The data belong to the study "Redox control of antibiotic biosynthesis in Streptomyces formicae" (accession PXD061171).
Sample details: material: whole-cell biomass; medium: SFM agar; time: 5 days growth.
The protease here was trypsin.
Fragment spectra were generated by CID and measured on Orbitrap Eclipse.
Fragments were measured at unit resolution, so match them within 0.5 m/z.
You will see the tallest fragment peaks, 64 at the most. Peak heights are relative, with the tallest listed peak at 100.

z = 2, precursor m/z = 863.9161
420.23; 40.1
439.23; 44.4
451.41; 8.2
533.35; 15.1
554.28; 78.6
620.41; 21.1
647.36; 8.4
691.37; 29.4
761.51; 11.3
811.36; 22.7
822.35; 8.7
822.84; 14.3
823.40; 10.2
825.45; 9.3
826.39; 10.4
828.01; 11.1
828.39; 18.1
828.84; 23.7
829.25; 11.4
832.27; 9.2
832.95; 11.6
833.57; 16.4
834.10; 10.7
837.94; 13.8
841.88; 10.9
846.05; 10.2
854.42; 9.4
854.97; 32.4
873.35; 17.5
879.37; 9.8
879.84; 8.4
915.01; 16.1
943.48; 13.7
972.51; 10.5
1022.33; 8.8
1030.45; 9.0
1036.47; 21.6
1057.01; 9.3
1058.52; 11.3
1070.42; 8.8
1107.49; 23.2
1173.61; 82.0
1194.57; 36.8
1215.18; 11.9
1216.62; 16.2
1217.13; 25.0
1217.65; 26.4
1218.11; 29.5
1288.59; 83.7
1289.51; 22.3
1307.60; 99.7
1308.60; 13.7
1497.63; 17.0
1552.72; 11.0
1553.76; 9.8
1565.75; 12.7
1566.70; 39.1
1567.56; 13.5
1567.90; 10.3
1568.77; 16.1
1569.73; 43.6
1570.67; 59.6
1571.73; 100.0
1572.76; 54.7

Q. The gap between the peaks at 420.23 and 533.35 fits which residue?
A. The residue matching the gap of 113.12 is leucine or isoleucine (L/I), residue mass 113.08.

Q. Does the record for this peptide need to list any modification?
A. Yes, as follows: a TMTpro tag on the N-terminus.

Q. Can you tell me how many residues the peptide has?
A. Length: 12 residues.

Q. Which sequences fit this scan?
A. (tmtpro)-DLSAYGFDDYTR (confidence 99%)

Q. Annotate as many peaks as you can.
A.
439.23,y3
554.28,y4
873.35,y7
1036.47,y8
1107.49,y9
1194.57,y10
1307.60,y11
420.23,b1
533.35,b2
620.41,b3
691.37,b4
854.42,b5
1058.52,b7
1173.61,b8
1288.59,b9
1552.72,b11
826.39,a5
854.97,p-H2O²⁺
1289.51,b9 M+1
1308.60,y11 M+1
1553.76,b11 M+1

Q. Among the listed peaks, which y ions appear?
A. y3, y4, y7, y8, y9, y10 and y11.

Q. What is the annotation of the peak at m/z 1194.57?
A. At m/z 1194.57: y10, corresponding to the last 10 residues (SAYGFDDYTR), charge 1+.

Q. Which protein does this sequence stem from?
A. 4-aminobutyraldehyde dehydrogenase (KY5_5811, A0A291QGJ3), residues 458 to 469 (other genes whose proteins hold it: 1).